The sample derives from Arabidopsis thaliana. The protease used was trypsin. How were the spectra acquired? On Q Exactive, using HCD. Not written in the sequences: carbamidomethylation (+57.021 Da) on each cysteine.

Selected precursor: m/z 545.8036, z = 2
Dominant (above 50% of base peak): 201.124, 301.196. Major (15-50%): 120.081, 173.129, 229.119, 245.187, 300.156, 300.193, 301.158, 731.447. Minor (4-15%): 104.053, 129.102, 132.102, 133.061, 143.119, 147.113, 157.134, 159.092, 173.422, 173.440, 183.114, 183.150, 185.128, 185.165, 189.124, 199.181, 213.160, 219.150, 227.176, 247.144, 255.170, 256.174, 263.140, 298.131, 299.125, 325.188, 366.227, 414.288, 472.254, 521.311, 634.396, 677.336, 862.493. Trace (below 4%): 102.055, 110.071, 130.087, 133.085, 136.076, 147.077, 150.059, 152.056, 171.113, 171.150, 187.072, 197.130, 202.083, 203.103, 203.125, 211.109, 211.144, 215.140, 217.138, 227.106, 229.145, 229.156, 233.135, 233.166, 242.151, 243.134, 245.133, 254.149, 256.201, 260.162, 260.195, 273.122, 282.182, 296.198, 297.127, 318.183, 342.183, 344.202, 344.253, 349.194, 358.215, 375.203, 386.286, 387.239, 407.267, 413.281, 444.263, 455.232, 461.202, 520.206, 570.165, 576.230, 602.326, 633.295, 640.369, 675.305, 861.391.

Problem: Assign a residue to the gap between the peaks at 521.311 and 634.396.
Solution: Subtraction gives 113.085, which matches the residue mass of leucine or isoleucine (L/I) (113.084).

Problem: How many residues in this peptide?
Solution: It has 9 residues.

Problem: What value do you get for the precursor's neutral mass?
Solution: 1089.593 Da, which is the difference m/z − 1.00728 multiplied by 2.

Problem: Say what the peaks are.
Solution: y1 147.113, y2 260.195, y3 407.267, y4 521.311, y5 634.396, y6 731.447, y6++ 366.227, y7 862.493, b2 229.119, y1-H2O 129.102, y1-NH3 130.087, b2-H2O 211.109, a1 102.055, a2 201.124, int. PLN 325.188, int. MPL 342.183, int. LNF 375.203, int. PLNF 472.254, imm. M 104.053, imm. F 120.081

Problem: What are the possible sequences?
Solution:
* EVMPLNFLK - almost certain, 99%

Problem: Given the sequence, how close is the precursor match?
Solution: The m/z calculates to 545.8019, so the error is +3.1 ppm.

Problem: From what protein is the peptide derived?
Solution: (thale cress) hypothetical protein (AT9943_LOCUS5020, A0A7G2E4G7), residues 697 to 705 (other genes whose proteins hold it: 3).

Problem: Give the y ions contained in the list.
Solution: y1, y2, y3, y4, y5, y6 and y7.